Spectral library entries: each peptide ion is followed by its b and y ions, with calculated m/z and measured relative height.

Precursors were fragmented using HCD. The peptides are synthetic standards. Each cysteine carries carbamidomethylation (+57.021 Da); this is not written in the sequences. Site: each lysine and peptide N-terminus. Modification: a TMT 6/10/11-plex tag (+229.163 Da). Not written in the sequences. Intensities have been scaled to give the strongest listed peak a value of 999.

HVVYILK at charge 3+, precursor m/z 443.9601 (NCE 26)
mass=233.65, height=70 "b(2)^2"
mass=245.18, height=40 "y(2)^2"
mass=283.19, height=220 "b(3)^2"
mass=301.73, height=30 "y(3)^2"
mass=364.72, height=310 "b(4)^2"
mass=367.23, height=200 "b(1)"
mass=376.28, height=539 "y(1)"
mass=421.26, height=30 "b(5)^2"
mass=466.30, height=370 "b(2)"
mass=489.36, height=999 "y(2)"
mass=565.37, height=569 "b(3)"
mass=602.44, height=280 "y(3)"
mass=728.43, height=450 "b(4)"
mass=765.51, height=270 "y(4)"
mass=841.51, height=100 "b(5)"
mass=864.58, height=10 "y(5)"

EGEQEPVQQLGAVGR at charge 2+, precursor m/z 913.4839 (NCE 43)
mass=175.12, height=500 "y(1)"
mass=232.14, height=230 "y(2)"
mass=359.21, height=669 "b(1)"
mass=402.25, height=140 "y(4)"
mass=416.23, height=340 "b(2)"
mass=459.27, height=330 "y(5)"
mass=545.28, height=799 "b(3)"
mass=572.35, height=210 "y(6)"
mass=673.34, height=629 "b(4)"
mass=700.41, height=110 "y(7)"
mass=802.38, height=999 "b(5)"
mass=828.47, height=100 "y(8)"
mass=899.43, height=180 "b(6)"
mass=927.54, height=50 "y(9)"
mass=998.50, height=240 "b(7)"
mass=1024.59, height=639 "y(10)"
mass=1126.56, height=130 "b(8)"
mass=1153.63, height=80 "y(11)"
mass=1254.62, height=40 "b(9)"
mass=1281.69, height=90 "y(12)"
mass=1367.70, height=10 "b(10)"
mass=1410.73, height=30 "y(13)"
mass=1424.72, height=10 "b(11)"
mass=1467.76, height=100 "y(14)"
mass=1651.85, height=40 "b(14)"

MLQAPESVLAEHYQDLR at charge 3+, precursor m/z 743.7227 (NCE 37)
mass=175.12, height=200 "y(1)"
mass=288.20, height=889 "y(2)"
mass=361.21, height=130 "b(1)"
mass=403.23, height=40 "y(3)"
mass=416.21, height=90 "y(6)^2"
mass=474.29, height=190 "b(2)"
mass=516.25, height=40 "y(8)^2"
mass=531.29, height=80 "y(4)"
mass=572.79, height=30 "y(9)^2"
mass=602.35, height=559 "b(3)"
mass=673.39, height=999 "b(4)"
mass=694.35, height=230 "y(5)"
mass=768.41, height=20 "b(12)^2"
mass=778.89, height=10 "y(13)^2"
mass=831.41, height=250 "y(6)"
mass=849.94, height=10 "b(13)^2"
mass=899.49, height=130 "b(6)"
mass=913.97, height=10 "b(14)^2"
mass=960.45, height=180 "y(7)"
mass=971.48, height=50 "b(15)^2"
mass=986.52, height=220 "b(7)"
mass=1031.49, height=330 "y(8)"
mass=1085.59, height=110 "b(8)"
mass=1144.57, height=180 "y(9)"
mass=1198.67, height=40 "b(9)"
mass=1243.64, height=30 "y(10)"
mass=1269.71, height=30 "b(10)"
mass=1330.68, height=90 "y(11)"
mass=1398.75, height=50 "b(11)"
mass=1459.72, height=20 "y(12)"
mass=1556.77, height=30 "y(13)"

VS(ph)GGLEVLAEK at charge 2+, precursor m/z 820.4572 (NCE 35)
mass=329.24, height=729 "b(1)"
mass=376.28, height=999 "y(1)"
mass=496.24, height=150 "b(2)"
mass=505.32, height=390 "y(2)"
mass=553.26, height=40 "b(3)"
mass=576.36, height=599 "y(3)"
mass=610.28, height=70 "b(4)"
mass=689.44, height=460 "y(4)"
mass=723.36, height=120 "b(5)"
mass=788.51, height=410 "y(5)"
mass=852.41, height=160 "b(6)"
mass=917.55, height=230 "y(6)"
mass=951.47, height=100 "b(7)"
mass=1030.63, height=60 "y(7)"
mass=1064.56, height=60 "b(8)"
mass=1135.60, height=70 "b(9)"
mass=1144.68, height=390 "y(9)"
mass=1264.64, height=50 "b(10)"

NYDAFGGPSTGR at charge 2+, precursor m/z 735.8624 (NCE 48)
mass=175.12, height=529 "y(1)"
mass=232.14, height=140 "y(2)"
mass=316.16, height=140 "y(7)^2"
mass=333.19, height=70 "y(3)"
mass=344.21, height=579 "b(1)"
mass=420.22, height=10 "y(4)"
mass=507.28, height=150 "b(2)"
mass=517.27, height=90 "y(5)"
mass=574.29, height=70 "y(6)"
mass=622.30, height=999 "b(3)"
mass=631.32, height=70 "y(7)"
mass=693.34, height=390 "b(4)"
mass=778.38, height=40 "y(8)"
mass=840.41, height=70 "b(5)"
mass=849.42, height=200 "y(9)"
mass=897.43, height=100 "b(6)"
mass=954.45, height=70 "b(7)"
mass=964.45, height=20 "y(10)"

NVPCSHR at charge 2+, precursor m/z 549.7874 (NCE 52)
mass=175.12, height=659 "y(1)"
mass=312.18, height=80 "y(2)"
mass=344.21, height=999 "b(1)"
mass=399.21, height=60 "y(3)"
mass=443.28, height=549 "b(2)"
mass=540.33, height=20 "b(3)"
mass=559.24, height=30 "y(4)"
mass=656.29, height=100 "y(5)"
mass=700.36, height=50 "b(4)"
mass=755.36, height=30 "y(6)"

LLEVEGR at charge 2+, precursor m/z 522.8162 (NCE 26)
mass=175.12, height=110 "y(1)"
mass=232.14, height=999 "y(2)"
mass=343.25, height=170 "b(1)"
mass=361.18, height=20 "y(3)"
mass=456.34, height=90 "b(2)"
mass=460.25, height=230 "y(4)"
mass=585.38, height=330 "b(3)"
mass=589.29, height=60 "y(5)"
mass=684.45, height=190 "b(4)"
mass=702.38, height=210 "y(6)"
mass=813.49, height=909 "b(5)"
mass=870.51, height=110 "b(6)"

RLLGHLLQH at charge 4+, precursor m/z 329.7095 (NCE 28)
mass=156.08, height=529 "y(1)"
mass=193.64, height=40 "b(1)^2"
mass=250.18, height=20 "b(2)^2"
mass=255.66, height=30 "y(4)^2"
mass=269.51, height=80 "b(5)^3"
mass=284.14, height=50 "y(2)"
mass=306.72, height=30 "b(3)^2"
mass=324.18, height=20 "y(5)^2"
mass=335.23, height=290 "b(4)^2"
mass=386.27, height=20 "b(1)"
mass=387.59, height=10 "b(8)^3"
mass=397.22, height=180 "y(3)"
mass=403.76, height=999 "b(5)^2"
mass=409.24, height=10 "y(7)^2"
mass=460.31, height=290 "b(6)^2"
mass=510.30, height=60 "y(4)"
mass=516.85, height=70 "b(7)^2"
mass=612.44, height=10 "b(3)"
mass=669.46, height=150 "b(4)"
mass=806.52, height=40 "b(5)"

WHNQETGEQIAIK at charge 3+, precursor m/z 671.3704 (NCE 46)
mass=277.16, height=310 "b(2)^2"
mass=334.18, height=629 "b(3)^2"
mass=376.28, height=999 "y(1)"
mass=398.21, height=360 "b(4)^2"
mass=416.25, height=659 "b(1)"
mass=462.73, height=140 "b(5)^2"
mass=489.36, height=500 "y(2)"
mass=513.25, height=20 "b(6)^2"
mass=541.76, height=50 "b(7)^2"
mass=553.31, height=719 "b(2)"
mass=560.40, height=609 "y(3)"
mass=606.29, height=20 "b(8)^2"
mass=667.35, height=380 "b(3)"
mass=673.48, height=140 "y(4)"
mass=795.41, height=110 "b(4)"
mass=801.54, height=20 "y(5)"
mass=924.45, height=60 "b(5)"
mass=1025.50, height=20 "b(6)"
mass=1082.52, height=20 "b(7)"
mass=1211.56, height=20 "b(8)"

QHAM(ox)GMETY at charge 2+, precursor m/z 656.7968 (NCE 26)
mass=182.08, height=80 "y(1)"
mass=283.13, height=150 "y(2)"
mass=357.18, height=80 "b(4)^2"
mass=358.23, height=50 "b(1)"
mass=385.69, height=270 "b(5)^2"
mass=412.17, height=20 "y(3)"
mass=451.21, height=290 "b(6)^2"
mass=495.29, height=150 "b(2)"
mass=515.74, height=999 "b(7)^2"
mass=566.26, height=549 "b(8)^2"
mass=600.23, height=10 "y(5)"
mass=713.36, height=110 "b(4)"
mass=747.27, height=30 "y(6)"
mass=770.38, height=50 "b(5)"
mass=818.31, height=20 "y(7)"
mass=901.42, height=180 "b(6)"
mass=955.36, height=10 "y(8)"
mass=1030.46, height=170 "b(7)"